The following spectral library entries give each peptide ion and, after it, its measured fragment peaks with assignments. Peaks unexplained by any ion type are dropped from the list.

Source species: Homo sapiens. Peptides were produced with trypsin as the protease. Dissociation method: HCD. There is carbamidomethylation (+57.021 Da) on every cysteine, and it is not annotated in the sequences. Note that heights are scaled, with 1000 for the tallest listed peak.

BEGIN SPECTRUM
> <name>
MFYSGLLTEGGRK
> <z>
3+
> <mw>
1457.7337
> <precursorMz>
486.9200
m/z  height  label
120.081  230  Imm-F
129.103  123  y1-H2O
136.076  157  Imm-Y
147.113  60  y1
199.181  149  int(LL-CO)
227.175  50  int(LL)
251.122  1000  a2
258.145  79  int(SGL)
279.117  232  b2
283.145  149  int(FY-CO)
290.114  85  int(YSG-H2O)
308.125  79  int(YSG)
311.141  49  int(FY)
371.231  43  int(SGLL)
417.258  243  y4
421.208  73  int(YSGL)
465.773  58  y9 2+
509.290  118  y10 2+
546.301  190  y5
590.822  341  y11 2+
647.349  424  y6
664.357  173  y12 2+
760.433  298  y7
930.541  84  y9
1017.569  104  y10
END SPECTRUM
ID confidence: 0.99